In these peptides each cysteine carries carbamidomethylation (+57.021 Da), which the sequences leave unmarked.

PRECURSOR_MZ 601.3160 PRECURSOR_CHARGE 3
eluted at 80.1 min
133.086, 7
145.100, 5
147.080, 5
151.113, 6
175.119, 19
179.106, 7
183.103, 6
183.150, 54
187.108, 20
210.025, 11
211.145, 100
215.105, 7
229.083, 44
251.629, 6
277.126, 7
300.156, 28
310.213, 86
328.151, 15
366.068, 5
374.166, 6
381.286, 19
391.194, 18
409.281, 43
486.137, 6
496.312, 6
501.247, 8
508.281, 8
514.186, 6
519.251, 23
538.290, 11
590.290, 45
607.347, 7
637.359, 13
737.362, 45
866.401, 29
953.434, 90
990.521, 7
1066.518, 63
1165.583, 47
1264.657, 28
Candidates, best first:
  (ac)-ADVPLVVISEFAQSER | firm
Modified residues: acetylation on the N-terminus
Monoisotopic mass: 1800.9258 Da
Share of listed intensity explained: 87%
Bond coverage: 12 of 15
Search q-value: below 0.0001
Organism: Gibberella zeae
Observed mass: 1800.926 Da
Labelled peaks:
- 175.12: y1
- 391.19: y3
- 519.25: y4
- 590.29: y5
- 737.36: y6
- 866.40: y7
- 953.43: y8
- 1066.52: y9
- 1165.58: y10
- 1264.66: y11
- 229.08: b2
- 328.15: b3
- 538.29: b5
- 637.36: b6
- 374.17: y3-NH3
- 501.25: y4-H2O
- 300.16: a3
- 183.15: internal PL-CO
- 187.11: internal DV-CO
- 211.15: internal PL
- 215.11: internal DV
- 310.21: internal VPL
- 409.28: internal VPLV

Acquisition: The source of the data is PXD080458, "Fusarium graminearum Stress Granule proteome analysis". Sample from Fusarium graminearum. The sample: extract: stress granule-enriched fraction. The protease here was trypsin. MS/MS acquired on Q Exactive.